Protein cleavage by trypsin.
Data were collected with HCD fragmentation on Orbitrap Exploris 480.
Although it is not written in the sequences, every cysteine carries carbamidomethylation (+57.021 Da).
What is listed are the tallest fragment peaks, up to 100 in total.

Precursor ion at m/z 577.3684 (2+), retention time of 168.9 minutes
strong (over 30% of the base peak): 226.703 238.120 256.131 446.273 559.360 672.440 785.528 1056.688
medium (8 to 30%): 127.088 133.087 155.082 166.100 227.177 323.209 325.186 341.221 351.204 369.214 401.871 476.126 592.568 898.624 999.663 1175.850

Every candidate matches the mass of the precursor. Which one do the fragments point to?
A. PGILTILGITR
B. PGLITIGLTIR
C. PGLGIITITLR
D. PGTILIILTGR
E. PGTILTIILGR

The answer is D. Tally of matched b and y ions: 6 for A, 5 for B, 4 for C, 10 for D and 8 for E.

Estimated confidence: firm, 99%
Interpreted peaks:
a(2) 127.088
b(2) 155.082
int IL 227.177
b(3)-H2O 238.120
b(3) 256.131
a(4) 341.221
b(4)-H2O 351.204
b(4) 369.214
y(4) 446.273
y(5) 559.360
y(6) 672.440
y(7) 785.528
y(8) 898.624
y(9) 999.663
y(10) 1056.688